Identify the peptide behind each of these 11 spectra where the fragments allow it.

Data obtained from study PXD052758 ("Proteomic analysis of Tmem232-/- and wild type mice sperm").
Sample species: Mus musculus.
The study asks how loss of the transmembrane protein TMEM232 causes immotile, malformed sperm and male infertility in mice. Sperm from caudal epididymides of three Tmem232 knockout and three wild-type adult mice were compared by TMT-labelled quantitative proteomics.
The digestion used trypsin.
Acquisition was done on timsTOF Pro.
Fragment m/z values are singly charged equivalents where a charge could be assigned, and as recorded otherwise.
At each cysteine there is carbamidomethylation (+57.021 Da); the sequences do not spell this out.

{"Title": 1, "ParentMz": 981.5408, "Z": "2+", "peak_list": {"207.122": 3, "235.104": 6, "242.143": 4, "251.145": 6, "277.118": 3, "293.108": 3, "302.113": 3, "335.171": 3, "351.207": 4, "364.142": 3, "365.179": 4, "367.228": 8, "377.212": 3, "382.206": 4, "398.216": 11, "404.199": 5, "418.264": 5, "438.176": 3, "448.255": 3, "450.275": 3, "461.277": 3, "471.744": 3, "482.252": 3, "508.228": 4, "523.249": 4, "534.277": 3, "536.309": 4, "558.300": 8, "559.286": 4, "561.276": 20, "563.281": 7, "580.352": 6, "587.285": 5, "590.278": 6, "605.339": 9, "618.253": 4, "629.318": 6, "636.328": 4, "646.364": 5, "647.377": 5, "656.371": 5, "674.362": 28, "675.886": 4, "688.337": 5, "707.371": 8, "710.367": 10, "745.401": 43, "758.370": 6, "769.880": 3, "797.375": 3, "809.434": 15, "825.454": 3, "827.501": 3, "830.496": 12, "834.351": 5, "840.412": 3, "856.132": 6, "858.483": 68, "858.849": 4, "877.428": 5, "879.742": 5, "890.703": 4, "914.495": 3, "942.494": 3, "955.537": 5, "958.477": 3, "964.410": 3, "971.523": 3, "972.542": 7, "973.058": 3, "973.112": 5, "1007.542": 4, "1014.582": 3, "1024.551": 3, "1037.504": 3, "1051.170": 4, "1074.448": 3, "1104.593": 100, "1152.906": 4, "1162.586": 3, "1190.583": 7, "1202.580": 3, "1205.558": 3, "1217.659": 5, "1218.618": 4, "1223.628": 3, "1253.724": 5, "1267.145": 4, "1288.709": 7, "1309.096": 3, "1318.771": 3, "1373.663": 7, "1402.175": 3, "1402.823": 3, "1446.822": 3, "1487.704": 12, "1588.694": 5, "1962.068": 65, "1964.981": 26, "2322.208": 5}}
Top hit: HLFYLALPPTVYEAVTK - near certain
PTMs: none
Formula: C96H144N20O24
Theoretical neutral mass: 1961.0662 Da
Bond coverage: 9 of 16
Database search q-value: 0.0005
Precursor neutral mass: 1961.067 Da
Fragment assignments:
1104.593 → y10
858.483 → b7
1962.068 → precursor
745.401 → b6
674.362 → b5
561.276 → b4
809.434 → y7
398.216 → b3
710.367 → y6
1288.709 → y12
972.542 → precursor-H2O++
590.278 → PTVYE internal
1217.659 → y11
955.537 → b8
646.364 → a5
418.264 → y4
1007.542 → y9
461.277 → YLAL internal

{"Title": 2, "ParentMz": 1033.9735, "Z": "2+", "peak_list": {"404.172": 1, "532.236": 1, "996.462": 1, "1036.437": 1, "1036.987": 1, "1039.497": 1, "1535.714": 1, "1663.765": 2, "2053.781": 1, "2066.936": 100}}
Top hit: MNHQQQQQQQQKAGEQQ - toss-up
Precursor neutral mass: 2065.932 Da
Fragment assignments:
2066.936 → precursor
1663.765 → b14
404.172 → y3
532.236 → y5
1535.714 → b12

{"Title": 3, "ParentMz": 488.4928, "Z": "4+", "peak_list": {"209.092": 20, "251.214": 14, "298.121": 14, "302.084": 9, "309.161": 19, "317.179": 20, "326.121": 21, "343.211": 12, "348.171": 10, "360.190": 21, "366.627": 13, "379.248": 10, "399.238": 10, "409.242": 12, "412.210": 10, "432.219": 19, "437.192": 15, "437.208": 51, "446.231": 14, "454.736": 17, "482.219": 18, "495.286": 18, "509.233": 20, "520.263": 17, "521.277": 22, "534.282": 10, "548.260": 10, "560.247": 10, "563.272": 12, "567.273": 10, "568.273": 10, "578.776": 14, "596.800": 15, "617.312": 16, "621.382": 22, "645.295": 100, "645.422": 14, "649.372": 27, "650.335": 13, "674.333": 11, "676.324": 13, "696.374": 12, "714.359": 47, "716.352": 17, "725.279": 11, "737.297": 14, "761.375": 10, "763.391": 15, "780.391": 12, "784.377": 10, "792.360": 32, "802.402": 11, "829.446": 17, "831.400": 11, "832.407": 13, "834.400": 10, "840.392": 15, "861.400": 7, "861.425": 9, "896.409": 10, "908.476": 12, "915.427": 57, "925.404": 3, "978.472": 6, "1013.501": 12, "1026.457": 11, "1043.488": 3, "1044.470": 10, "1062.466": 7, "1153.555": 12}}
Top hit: KNVLGHMQQGGSPT(-h2o)PFDR - long shot; else KNVLGHMQQGGSPTPFD(-h2o)R - long shot
The peaks do not settle the modification site.
Precursor neutral mass: 1949.942 Da
Fragment assignments for the first candidate:
915.427 → y9
437.208 → y3
714.359 → y6
649.372 → b6
621.382 → a6
309.161 → y5++
495.286 → b5-NH3
454.736 → b8++
617.312 → y5
840.392 → y8-H2O
763.391 → b7-NH3
446.231 → b8-NH3++
1153.555 → y11-H2O
908.476 → b8
1026.457 → y10-NH3
831.400 → b16++
567.273 → b11-NH3++
784.377 → y7-NH3
1043.488 → y10

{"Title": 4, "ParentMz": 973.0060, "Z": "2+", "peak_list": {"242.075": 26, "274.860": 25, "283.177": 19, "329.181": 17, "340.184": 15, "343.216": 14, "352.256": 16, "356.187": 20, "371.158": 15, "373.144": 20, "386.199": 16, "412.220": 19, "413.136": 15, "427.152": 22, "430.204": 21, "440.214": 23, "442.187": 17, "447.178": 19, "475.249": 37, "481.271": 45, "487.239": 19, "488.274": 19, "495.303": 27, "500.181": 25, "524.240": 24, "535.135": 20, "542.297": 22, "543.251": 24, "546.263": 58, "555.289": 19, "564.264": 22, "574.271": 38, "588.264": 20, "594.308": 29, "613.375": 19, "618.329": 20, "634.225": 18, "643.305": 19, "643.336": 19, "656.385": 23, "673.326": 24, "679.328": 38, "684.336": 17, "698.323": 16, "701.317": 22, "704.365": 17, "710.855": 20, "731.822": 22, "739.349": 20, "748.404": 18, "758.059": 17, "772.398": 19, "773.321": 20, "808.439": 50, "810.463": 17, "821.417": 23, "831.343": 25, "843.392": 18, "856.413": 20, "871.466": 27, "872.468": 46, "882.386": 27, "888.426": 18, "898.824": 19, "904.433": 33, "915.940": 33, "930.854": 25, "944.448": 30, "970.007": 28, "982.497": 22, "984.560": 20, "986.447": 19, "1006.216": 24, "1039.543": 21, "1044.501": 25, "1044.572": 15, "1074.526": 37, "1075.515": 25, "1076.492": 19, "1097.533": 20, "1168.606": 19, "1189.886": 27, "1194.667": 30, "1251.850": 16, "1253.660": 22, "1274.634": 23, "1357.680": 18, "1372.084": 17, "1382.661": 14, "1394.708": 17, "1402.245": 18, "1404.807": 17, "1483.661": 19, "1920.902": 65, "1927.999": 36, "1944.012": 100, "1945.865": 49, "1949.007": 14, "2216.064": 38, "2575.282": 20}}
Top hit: LGITNLCVIGGDGSLTGANL - very likely
PTMs: only the fixed ones
Formula: C82H141N23O29S
Theoretical neutral mass: 1943.9986 Da
Bond coverage: 5 of 19
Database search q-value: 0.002
Precursor neutral mass: 1943.997 Da
Fragment assignments:
481.271 → b5-H2O
475.249 → y5
904.433 → y10
871.466 → b8
772.398 → b7
1357.680 → b14

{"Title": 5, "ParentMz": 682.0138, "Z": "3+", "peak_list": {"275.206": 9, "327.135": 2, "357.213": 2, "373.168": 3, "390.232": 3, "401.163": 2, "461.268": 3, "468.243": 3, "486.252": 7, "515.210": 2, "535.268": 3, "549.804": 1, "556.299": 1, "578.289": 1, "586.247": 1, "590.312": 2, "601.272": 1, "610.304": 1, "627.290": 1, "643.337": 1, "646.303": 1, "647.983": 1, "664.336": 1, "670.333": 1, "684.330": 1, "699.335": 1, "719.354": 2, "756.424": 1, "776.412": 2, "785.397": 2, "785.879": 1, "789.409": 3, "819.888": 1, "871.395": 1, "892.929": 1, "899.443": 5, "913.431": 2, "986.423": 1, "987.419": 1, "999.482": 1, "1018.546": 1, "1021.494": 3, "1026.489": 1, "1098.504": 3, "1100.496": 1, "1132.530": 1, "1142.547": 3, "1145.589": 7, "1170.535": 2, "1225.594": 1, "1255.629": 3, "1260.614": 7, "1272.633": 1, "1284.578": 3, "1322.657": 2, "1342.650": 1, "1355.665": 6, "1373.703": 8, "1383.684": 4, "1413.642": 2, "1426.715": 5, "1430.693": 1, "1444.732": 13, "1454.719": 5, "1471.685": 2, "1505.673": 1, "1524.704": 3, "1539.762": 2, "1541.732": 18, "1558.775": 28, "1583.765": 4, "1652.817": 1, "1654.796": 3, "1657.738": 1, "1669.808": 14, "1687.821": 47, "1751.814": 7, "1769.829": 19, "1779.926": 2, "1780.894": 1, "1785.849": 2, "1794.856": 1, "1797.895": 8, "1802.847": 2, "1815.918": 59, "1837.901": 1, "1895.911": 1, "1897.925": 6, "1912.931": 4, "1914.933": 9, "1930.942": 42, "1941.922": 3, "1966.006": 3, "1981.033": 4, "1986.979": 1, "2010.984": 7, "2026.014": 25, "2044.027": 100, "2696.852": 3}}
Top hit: no confident match
Precursor neutral mass: 2043.020 Da

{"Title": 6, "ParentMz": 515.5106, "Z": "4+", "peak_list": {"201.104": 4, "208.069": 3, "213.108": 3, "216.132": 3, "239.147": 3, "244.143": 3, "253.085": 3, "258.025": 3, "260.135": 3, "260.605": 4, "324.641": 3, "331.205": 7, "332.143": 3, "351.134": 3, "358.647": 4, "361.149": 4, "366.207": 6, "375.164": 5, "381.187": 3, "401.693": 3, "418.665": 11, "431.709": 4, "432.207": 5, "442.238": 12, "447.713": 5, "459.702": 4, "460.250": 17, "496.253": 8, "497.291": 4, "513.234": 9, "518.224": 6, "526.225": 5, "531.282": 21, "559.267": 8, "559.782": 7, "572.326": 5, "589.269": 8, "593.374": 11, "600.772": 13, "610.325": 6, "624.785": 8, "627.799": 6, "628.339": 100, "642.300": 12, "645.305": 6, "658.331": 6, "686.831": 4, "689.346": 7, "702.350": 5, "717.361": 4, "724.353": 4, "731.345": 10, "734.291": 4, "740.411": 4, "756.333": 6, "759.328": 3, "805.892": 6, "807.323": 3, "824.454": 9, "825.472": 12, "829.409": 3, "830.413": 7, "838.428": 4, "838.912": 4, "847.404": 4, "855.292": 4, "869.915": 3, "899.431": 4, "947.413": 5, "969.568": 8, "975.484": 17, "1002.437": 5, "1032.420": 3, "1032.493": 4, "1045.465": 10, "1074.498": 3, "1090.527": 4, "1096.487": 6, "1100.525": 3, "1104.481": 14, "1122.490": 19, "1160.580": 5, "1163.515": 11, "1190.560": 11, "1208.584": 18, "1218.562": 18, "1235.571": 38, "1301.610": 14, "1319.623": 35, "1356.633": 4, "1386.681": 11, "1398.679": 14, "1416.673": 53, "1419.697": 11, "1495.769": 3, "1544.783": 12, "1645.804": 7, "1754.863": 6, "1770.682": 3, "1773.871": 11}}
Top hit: ASKPMKPAASDLPVPAEGVR with a calcium ion in place of two protons (+37.947 Da); the site is not settled - very likely
Precursor neutral mass: 2058.013 Da
Fragment assignments:
628.339 → y6
1416.673 → y14
1235.571 → b12
1319.623 → y13
531.282 → y5
1122.490 → b11
1218.562 → b12-NH3
460.250 → y4
1301.610 → y13-H2O
1398.679 → y14-H2O
1104.481 → b11-H2O
1544.783 → y15
442.238 → y4-H2O
824.454 → y8
589.269 → y11++
559.267 → y16+++
331.205 → y3
1754.863 → y17-H2O
610.325 → y6-H2O
366.207 → b4-H2O
740.411 → b7
1090.527 → y10
829.409 → y16-H2O++
216.132 → SK internal

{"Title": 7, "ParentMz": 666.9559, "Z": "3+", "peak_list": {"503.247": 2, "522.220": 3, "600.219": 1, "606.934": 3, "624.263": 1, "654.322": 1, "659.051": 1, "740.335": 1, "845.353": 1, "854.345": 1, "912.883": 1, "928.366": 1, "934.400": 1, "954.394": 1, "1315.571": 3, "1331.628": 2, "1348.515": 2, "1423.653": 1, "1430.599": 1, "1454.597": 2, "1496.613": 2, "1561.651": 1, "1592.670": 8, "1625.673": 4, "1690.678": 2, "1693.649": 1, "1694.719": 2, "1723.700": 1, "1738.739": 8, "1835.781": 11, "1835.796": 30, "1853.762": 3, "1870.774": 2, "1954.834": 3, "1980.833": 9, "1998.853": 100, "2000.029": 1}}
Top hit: YPIEHGIITNWDDMEK plus a calcium ion in place of two protons (+37.947 Da), site not determined - toss-up
Precursor neutral mass: 1997.846 Da
Fragment assignments:
1998.853 → precursor
1835.796 → y15
1592.670 → b13
1738.739 → y14
1625.673 → y13
522.220 → y4
503.247 → b4
1496.613 → y12
1723.700 → b14
654.322 → b11-NH3++

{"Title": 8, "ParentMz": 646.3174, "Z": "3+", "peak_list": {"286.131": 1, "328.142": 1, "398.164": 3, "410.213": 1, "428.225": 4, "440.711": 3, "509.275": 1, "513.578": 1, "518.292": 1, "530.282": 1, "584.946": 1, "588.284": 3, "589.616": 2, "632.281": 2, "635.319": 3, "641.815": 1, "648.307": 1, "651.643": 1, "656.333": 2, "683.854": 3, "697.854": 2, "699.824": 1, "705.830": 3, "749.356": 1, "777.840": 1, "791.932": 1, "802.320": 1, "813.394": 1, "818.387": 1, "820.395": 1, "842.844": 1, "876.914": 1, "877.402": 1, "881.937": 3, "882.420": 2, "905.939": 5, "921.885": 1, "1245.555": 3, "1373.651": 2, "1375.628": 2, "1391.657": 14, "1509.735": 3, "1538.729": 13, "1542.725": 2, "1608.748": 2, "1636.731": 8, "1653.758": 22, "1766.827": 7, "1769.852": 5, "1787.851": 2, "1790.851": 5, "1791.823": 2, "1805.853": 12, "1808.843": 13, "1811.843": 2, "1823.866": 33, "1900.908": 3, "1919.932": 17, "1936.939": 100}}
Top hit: no peptide assigned
Precursor neutral mass: 1935.930 Da

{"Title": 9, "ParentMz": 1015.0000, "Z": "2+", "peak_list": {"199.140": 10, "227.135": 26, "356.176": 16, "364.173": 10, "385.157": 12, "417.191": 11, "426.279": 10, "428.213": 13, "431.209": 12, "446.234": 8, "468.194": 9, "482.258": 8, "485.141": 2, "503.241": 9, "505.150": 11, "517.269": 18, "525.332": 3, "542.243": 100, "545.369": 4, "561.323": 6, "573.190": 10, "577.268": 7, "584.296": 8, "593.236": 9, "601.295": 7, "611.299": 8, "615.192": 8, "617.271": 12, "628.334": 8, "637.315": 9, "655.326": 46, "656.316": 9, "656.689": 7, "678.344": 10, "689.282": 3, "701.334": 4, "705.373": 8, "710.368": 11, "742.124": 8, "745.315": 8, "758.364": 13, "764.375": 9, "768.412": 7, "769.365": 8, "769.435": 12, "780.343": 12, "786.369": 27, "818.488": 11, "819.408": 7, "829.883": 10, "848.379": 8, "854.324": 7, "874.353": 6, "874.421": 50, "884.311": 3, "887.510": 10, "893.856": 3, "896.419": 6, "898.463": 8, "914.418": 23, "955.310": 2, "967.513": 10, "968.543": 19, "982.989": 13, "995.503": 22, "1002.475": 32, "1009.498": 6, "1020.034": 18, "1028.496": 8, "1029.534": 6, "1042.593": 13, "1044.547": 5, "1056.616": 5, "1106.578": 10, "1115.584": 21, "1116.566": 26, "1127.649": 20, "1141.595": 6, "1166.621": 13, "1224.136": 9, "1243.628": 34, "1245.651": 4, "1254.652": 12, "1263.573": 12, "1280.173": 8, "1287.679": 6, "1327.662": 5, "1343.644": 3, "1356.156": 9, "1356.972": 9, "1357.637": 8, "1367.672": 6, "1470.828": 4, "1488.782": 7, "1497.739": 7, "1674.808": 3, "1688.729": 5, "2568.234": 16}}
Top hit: (+26)-SLEADLMQLQEDLAAAER - very likely
PTMs: an acetaldehyde adduct on the N-terminus
Theoretical neutral mass: 2027.9834 Da
Bond coverage: 10 of 17
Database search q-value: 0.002
Precursor neutral mass: 2027.985 Da
Fragment assignments:
542.243 → b5
874.421 → y8
655.326 → b6
1243.628 → y11
1002.475 → y9
786.369 → b7
227.135 → b2
914.418 → b8
1115.584 → y10
517.269 → y5
356.176 → b3
199.140 → a2
637.315 → b6-H2O
1357.637 → y12-NH3
446.234 → y4
1009.498 → b9-H2O
896.419 → b8-H2O

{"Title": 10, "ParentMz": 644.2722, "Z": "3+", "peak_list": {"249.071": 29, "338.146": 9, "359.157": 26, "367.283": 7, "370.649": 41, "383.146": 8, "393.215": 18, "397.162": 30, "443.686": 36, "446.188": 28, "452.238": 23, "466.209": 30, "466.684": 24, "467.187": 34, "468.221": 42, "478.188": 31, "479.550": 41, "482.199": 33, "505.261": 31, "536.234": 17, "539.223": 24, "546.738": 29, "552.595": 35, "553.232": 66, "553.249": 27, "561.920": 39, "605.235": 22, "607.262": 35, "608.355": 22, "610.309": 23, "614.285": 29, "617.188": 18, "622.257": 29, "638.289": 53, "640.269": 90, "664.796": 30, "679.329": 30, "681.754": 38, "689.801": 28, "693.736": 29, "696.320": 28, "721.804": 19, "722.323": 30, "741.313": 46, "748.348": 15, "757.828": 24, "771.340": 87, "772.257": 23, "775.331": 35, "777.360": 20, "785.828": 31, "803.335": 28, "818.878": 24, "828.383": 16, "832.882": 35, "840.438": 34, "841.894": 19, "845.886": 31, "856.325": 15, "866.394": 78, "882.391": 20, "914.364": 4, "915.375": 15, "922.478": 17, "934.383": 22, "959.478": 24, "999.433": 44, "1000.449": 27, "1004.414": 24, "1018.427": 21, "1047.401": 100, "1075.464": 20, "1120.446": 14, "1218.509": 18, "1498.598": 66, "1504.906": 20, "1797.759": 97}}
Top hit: DDKHGSYEN(deam)AVHSGALDD - near certain
PTMs: deamidation on N9
Formula: C79H115N23O34
Theoretical neutral mass: 1929.7977 Da
Bond coverage: 9 of 17
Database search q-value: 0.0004
Precursor neutral mass: 1929.795 Da
Fragment assignments:
1047.401 → b9
1797.759 → b17
640.269 → b6
866.394 → y9-H2O
1498.598 → b14
553.232 → b5
741.313 → b14-NH3++
999.433 → y10
775.331 → a7
832.882 → b16-H2O++
249.071 → y2
622.257 → b6-H2O
803.335 → b7
689.801 → y13++
359.157 → b3
466.684 → b8++
914.364 → b8-H2O

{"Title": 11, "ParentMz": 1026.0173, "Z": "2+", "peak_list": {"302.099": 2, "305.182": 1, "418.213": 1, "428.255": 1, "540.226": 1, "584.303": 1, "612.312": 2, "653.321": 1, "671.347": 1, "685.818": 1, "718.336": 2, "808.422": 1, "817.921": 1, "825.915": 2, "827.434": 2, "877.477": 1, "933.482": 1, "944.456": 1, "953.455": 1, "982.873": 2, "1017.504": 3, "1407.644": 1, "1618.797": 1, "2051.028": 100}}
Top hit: GEDVPLTEQTVSQVLQSAK and a sodium ion in place of a proton (+21.982 Da), position not fixed by the fragments - toss-up
Precursor neutral mass: 2050.020 Da
Fragment assignments:
2051.028 → precursor
1017.504 → precursor-NH3++
302.099 → b3
1618.797 → b15
305.182 → y3